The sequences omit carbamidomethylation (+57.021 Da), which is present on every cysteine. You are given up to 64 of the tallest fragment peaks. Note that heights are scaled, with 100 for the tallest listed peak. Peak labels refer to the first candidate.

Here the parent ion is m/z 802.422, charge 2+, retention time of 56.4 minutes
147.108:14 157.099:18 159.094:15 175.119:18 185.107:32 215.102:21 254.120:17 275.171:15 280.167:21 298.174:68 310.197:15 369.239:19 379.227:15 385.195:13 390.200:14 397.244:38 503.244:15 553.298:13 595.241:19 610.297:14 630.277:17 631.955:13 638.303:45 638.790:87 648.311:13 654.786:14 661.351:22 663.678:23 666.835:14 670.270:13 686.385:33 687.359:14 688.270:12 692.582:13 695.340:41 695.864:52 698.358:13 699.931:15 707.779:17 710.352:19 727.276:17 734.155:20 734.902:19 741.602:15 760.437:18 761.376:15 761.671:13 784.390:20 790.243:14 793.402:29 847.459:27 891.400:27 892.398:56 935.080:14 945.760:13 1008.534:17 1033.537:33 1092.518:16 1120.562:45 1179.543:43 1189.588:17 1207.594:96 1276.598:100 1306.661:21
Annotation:
157.099 a2
159.094 imm W
275.171 y2
280.167 b3-18
298.174 b3
390.200 y3
397.244 b4
553.298 b6-18
661.351 y6
847.459 y8
1033.537 y9
1120.562 y10
1189.588 y11-18
1207.594 y11
1306.661 y12
Rank 1: SPLVSSWSVTGIDQK
Certainty: 99%
Alternative assignments: none in contention
PTMs: none; Formula: C71H114N18O24; Monoisotopic mass: 1602.8253 Da; Explained intensity: 29%; Bonds covered: 8 of 14; Order not fixed by the main ion series: S1-L3, S8-V9, T10-I12, Q14-K15

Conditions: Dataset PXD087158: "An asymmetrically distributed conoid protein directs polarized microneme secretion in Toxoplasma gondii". Sample organism: Toxoplasma gondii ME49. Experimental condition: extract: streptavidin enrichment of biotinylated proteins, in-gel tryptic digest. Protein digestion was performed with trypsin.